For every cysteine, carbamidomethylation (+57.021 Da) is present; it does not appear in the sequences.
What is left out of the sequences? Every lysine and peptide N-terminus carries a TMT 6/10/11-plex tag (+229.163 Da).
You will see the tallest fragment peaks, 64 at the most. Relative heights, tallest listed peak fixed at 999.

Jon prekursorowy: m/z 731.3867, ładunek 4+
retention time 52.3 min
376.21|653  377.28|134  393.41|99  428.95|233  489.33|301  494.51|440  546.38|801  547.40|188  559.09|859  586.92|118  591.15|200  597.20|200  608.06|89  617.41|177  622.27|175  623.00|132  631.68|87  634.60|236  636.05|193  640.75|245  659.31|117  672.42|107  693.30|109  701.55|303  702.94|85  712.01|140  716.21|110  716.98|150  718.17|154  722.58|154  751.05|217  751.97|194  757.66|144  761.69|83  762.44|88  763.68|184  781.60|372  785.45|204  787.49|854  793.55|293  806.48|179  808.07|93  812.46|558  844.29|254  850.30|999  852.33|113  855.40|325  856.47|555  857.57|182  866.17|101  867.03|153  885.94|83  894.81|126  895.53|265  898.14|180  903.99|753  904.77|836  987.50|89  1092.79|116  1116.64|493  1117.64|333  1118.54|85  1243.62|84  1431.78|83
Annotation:
376.21: y1 +K
489.33: y2 +L
546.38: y3 +G
617.41: y4 +A
712.01: y12(2+)
761.69: y13(2+) +V
855.40: y15(2+) +GM
903.99: y16(2+) +P
672.42: b4
785.45: b5 +L
856.47: b6 +A
987.50: b7 +M
1116.64: b8 +E
751.05: b12(2+)
808.07: b13(2+) +N
787.49: y6-H2O
702.94: y12-H2O(2+)
377.28: y1 M+1
547.40: y3 M+1
857.57: b6 M+1
1117.64: b8 M+1
Best match: TLDLLAMEPGMVNGETESSTAGLK
P(correct): 0.99
Lower-ranked matches: none in contention
Molecular formula: C119[13C]8H214N28[15N]2O43S2 | Calculated monoisotopic mass: 2921.5132 Da | Mass error: +1.6 ppm | Share of listed intensity explained: 41% | Cleavages seen: 13 of 23 | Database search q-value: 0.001 | Protein match: Integrator complex subunit 8 (INTS8, Q75QN2) | Protein positions: 219-242 | Taxon: Homo sapiens

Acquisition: Sampled organism(s): Homo sapiens. Sample conditions: material: cell line lysate. Proteolysis: trypsin. Instrument: Orbitrap Fusion (fragmentation by CID). The fragment scans are low resolution (about ±0.5 m/z).